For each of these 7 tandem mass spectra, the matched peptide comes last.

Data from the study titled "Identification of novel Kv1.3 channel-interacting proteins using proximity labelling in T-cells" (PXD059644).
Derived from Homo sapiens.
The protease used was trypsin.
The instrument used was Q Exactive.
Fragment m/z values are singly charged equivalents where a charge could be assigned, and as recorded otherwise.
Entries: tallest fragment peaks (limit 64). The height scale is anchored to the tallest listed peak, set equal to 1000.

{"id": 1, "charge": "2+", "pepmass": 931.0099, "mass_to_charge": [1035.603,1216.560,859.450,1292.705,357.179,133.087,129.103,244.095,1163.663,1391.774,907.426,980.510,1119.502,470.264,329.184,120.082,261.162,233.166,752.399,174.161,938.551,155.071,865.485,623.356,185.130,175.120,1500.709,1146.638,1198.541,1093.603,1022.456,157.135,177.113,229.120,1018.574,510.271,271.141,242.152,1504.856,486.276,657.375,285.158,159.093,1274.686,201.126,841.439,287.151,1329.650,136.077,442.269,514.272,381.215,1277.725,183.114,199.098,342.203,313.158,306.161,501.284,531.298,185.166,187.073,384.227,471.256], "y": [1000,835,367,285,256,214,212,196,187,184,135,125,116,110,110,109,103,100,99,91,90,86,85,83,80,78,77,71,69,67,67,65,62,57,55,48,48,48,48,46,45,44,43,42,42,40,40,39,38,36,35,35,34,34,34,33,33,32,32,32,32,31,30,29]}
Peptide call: DAGLLVEQPPLAGVAASPR, 99%
Theoretical neutral mass: 1860.0105 Da | Bond coverage: 11 of 18 | Protein: Nuclear factor of activated T-cells, cytoplasmic 2 (NFATC2, Q13469) | Order not fixed by the main ion series: D1-A2, P10-A12, G13-V14, A15-P18
Labelled peaks: 175.12 y1 | 501.28 y5 | 657.38 y7 | 938.55 y10 | 1035.60 y11 | 1163.66 y12 | 1292.71 y13 | 1391.77 y14 | 1504.86 y15 | 187.07 b2 | 244.10 b3 | 357.18 b4 | 470.26 b5 | 1018.57 y11-17 | 1146.64 y12-17 | 1274.69 y13-18 | 329.18 a4 | 442.27 a5 | 242.15 internal AGL | 342.20 internal LVE

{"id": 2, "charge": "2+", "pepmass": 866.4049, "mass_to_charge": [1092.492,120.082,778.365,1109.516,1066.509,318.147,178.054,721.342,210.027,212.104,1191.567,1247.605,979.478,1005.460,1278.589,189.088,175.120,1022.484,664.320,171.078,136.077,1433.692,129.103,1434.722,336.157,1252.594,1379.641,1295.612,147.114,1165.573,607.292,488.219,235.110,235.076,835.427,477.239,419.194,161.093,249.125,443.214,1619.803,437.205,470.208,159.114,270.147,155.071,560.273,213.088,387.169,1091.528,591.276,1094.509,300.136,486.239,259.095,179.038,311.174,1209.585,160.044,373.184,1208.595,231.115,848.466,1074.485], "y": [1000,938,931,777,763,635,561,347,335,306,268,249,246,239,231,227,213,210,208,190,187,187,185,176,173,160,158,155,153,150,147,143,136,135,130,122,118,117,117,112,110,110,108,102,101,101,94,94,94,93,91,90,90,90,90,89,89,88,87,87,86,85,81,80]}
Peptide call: DPNSQVGAC(+57.02)IVNSENK, 90%
Theoretical neutral mass: 1730.7894 Da | Bond coverage: 5 of 15 | Protein: Deoxycytidylate deaminase (DCTD, P32321) | Order not fixed by the main ion series: D1-P2, N3-V6, G7-V11, S13-N15
Labelled peaks: 147.11 y1 | 477.24 y4 | 591.28 y5 | 1091.53 y10 | 213.09 b2 | 129.10 y1-18 | 1074.49 y10-17

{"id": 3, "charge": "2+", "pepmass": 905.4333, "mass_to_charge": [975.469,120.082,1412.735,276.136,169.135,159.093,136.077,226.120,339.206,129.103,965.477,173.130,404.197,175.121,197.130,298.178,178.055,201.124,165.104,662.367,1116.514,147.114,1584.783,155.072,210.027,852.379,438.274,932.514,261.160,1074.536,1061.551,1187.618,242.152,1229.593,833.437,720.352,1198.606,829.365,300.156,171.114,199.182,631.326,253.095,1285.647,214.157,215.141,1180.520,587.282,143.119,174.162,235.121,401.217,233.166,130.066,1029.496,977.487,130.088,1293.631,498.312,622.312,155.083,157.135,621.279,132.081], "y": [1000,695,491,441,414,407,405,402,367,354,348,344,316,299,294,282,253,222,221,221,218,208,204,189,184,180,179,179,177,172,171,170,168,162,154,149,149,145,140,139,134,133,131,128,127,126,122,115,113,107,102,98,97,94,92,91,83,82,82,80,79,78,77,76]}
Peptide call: FQQILSWQQM(+15.99)DQNK, 90%
Theoretical neutral mass: 1808.8516 Da | Bond coverage: 5 of 13 | Protein: E3 ubiquitin-protein ligase LRSAM1 (LRSAM1, Q6UWE0) | Order not fixed by the main ion series: F1-Q2, S6-Q12
Labelled peaks: 147.11 y1 | 261.16 y2 | 1180.52 y9 | 276.14 b2 | 404.20 b3 | 129.10 y1-18 | 130.09 y1-17 | 587.28 y5-64 | 1116.51 y9-64 | 120.08 imm F | 159.09 imm W

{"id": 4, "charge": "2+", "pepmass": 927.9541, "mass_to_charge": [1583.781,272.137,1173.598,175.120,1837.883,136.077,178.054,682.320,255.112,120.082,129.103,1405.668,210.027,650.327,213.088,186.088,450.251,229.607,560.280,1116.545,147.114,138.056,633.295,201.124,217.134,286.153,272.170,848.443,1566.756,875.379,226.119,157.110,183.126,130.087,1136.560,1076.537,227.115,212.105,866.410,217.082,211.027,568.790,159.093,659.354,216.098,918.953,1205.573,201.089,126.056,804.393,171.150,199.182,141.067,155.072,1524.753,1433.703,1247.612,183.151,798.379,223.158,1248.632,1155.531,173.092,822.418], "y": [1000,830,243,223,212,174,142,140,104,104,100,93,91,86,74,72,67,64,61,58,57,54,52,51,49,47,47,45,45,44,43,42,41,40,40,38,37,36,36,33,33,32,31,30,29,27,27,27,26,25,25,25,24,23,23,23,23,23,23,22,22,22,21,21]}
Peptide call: RDPPSEPSPLEAEFQR, 90%
Theoretical neutral mass: 1853.8908 Da | Bond coverage: 7 of 15 | Protein: Receptor-type tyrosine-protein phosphatase C (PTPRC, P08575) | Order not fixed by the main ion series: R1-D2, P3-E6, P7-S8, P9-L10, A12-E13, F14-Q15
Labelled peaks: 175.12 y1 | 450.25 y3 | 650.33 y5 | 1173.60 y10 | 1583.78 y14 | 272.14 b2 | 682.32 b6 | 866.41 b8 | 1076.54 b10 | 1405.67 b13 | 157.11 y1-18 | 286.15 y2-17 | 1566.76 y14-17 | 255.11 b2-17 | 918.95 precursor-18^2+ | 173.09 internal EA-28 | 201.09 internal EA | 213.09 internal DP | 217.08 internal SE | 120.08 imm F

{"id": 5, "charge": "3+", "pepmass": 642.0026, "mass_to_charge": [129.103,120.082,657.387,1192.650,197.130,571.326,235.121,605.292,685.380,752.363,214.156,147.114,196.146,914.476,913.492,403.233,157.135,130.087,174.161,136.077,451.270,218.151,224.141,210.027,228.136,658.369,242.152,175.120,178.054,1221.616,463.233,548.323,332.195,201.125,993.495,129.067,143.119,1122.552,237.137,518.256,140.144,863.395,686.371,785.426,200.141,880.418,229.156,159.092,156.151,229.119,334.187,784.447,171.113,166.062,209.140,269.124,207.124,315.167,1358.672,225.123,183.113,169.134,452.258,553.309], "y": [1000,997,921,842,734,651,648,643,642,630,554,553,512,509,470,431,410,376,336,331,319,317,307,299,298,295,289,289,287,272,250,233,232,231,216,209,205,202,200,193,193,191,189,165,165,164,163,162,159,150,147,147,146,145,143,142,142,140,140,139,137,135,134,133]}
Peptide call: QLINPHVELQFSDANAK, 99%
Theoretical neutral mass: 1922.9850 Da | Bond coverage: 12 of 16 | Protein: 1-phosphatidylinositol 3-phosphate 5-kinase (PIKFYVE, Q9Y2I7) | Order not fixed by the main ion series: Q1-L2, I3-P5, E8-L9
Labelled peaks: 147.11 y1 | 218.15 y2 | 332.20 y3 | 403.23 y4 | 518.26 y5 | 605.29 y6 | 752.36 y7 | 880.42 y8 | 1122.55 y10 | 1221.62 y11 | 1358.67 y12 | 242.15 b2 | 129.10 y1-18 | 130.09 y1-17 | 200.14 y2-18 | 201.13 y2-17 | 315.17 y3-17 | 863.40 y8-17 | 224.14 b2-18 | 225.12 b2-17 | 451.27 b4-18 | 452.26 b4-17 | 548.32 b5-18 | 685.38 b6-18 | 686.37 b6-17 | 784.45 b7-18 | 913.49 b8-18 | 914.48 b8-17 | 214.16 a2 | 207.12 internal PH-28 | 209.14 internal HV-28 | 228.14 internal IN | 229.12 internal VE | 235.12 internal PH | 237.14 internal HV | 334.19 internal PHV | 463.23 internal PHVE | 120.08 imm F

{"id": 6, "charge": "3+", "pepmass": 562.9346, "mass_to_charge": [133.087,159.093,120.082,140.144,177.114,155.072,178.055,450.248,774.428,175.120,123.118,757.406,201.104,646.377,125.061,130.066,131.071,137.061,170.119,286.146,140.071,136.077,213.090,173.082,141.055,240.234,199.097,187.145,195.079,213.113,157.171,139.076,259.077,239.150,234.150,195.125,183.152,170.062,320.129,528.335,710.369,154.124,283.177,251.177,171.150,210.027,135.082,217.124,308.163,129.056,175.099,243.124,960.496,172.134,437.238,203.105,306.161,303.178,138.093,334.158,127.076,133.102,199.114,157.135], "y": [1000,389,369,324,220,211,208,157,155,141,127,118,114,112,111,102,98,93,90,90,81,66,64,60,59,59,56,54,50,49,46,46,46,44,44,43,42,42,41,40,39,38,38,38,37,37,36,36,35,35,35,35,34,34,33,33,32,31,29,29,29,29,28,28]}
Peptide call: ETIGDFWQM(+15.99)IFQR, 90%
Theoretical neutral mass: 1685.7872 Da | Bond coverage: 4 of 12 | Protein: Receptor-type tyrosine-protein phosphatase C (PTPRC, P08575) | Order not fixed by the main ion series: E1-Q8, M9-I10
Labelled peaks: 175.12 y1 | 303.18 y2 | 450.25 y3 | 710.37 y5 | 286.15 y2-17 | 774.43 y6-64 | 213.09 b2-18 | 203.11 a2 | 120.08 imm F | 159.09 imm W

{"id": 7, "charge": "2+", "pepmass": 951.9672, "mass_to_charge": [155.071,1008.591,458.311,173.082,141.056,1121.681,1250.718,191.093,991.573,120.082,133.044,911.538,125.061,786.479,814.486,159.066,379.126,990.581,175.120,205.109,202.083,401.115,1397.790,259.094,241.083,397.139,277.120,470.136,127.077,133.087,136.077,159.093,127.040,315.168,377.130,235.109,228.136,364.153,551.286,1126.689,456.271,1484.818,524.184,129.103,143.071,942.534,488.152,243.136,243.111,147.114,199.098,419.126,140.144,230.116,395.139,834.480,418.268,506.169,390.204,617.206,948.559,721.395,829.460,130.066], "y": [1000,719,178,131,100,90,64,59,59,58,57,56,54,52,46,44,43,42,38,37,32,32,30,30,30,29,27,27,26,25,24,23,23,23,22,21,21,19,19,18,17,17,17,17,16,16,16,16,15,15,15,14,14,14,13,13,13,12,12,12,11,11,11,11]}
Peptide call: EEC(+57.02)SFELPPGALDGLLR, 99%
Theoretical neutral mass: 1901.9193 Da | Bond coverage: 10 of 16 | Protein: Rab11 family-interacting protein 5 (RAB11FIP5, Q9BXF6) | Order not fixed by the main ion series: G10-D13, G14-L16
Labelled peaks: 175.12 y1 | 458.31 y4 | 814.49 y8 | 911.54 y9 | 456.27 y9^2+ | 1008.59 y10 | 1121.68 y11 | 1250.72 y12 | 1397.79 y13 | 1484.82 y14 | 259.09 b2 | 419.13 b3 | 990.58 y10-18 | 991.57 y10-17 | 241.08 b2-18 | 401.12 b3-18 | 488.15 b4-18 | 235.11 internal SF | 243.14 internal EL | 277.12 internal FE | 364.15 internal SFE | 377.13 internal C(+57.02)SF-18 | 390.20 internal FEL | 395.14 internal C(+57.02)SF | 524.18 internal EC(+57.02)SF | 551.29 internal PPGALD | 120.08 imm F | 133.04 imm C(cam)